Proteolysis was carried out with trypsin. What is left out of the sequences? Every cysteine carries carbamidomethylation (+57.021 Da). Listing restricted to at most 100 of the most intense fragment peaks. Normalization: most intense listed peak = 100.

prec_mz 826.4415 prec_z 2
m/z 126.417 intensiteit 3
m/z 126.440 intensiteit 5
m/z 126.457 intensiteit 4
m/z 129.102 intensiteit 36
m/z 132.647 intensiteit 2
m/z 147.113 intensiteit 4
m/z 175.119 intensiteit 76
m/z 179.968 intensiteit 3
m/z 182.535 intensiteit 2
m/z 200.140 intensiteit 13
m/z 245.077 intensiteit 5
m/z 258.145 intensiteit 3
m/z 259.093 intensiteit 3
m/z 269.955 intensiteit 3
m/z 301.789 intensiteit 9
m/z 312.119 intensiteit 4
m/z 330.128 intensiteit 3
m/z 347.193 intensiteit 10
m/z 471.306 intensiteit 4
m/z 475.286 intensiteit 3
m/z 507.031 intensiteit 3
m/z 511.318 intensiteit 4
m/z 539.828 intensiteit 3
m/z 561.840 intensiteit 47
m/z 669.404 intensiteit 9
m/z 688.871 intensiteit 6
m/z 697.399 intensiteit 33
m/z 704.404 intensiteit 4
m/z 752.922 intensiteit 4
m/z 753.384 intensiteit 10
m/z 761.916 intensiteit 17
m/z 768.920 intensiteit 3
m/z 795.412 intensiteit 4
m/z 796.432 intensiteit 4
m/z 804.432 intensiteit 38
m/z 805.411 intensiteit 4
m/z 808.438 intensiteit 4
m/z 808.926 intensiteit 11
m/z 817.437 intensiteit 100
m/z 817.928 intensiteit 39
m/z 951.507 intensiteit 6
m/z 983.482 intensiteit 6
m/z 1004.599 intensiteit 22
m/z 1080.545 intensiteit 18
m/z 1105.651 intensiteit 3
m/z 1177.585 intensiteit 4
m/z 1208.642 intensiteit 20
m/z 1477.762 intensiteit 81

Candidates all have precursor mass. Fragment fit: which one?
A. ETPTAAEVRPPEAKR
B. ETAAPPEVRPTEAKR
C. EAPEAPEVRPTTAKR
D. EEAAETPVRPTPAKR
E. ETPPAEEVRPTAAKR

(D)
Count the b and y ions that match: 4 for A, 4 for B, 4 for C, 11 for D and 3 for E.

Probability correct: 99%
Assignments:
  175.119 y(1)
  200.140 internal AK
  259.093 b(2)
  312.119 b(3)-H2O
  330.128 b(3)
  471.306 y(4)
  511.318 y(9)++
  561.840 y(10)++
  669.404 y(6)
  697.399 y(13)++
  752.922 y(14)-H2O++
  761.916 y(14)++
  817.437 prec-H2O++
  817.928 prec-NH3++
  983.482 b(9)
  1004.599 y(9)-NH3
  1105.651 y(10)-NH3
  1477.762 b(14)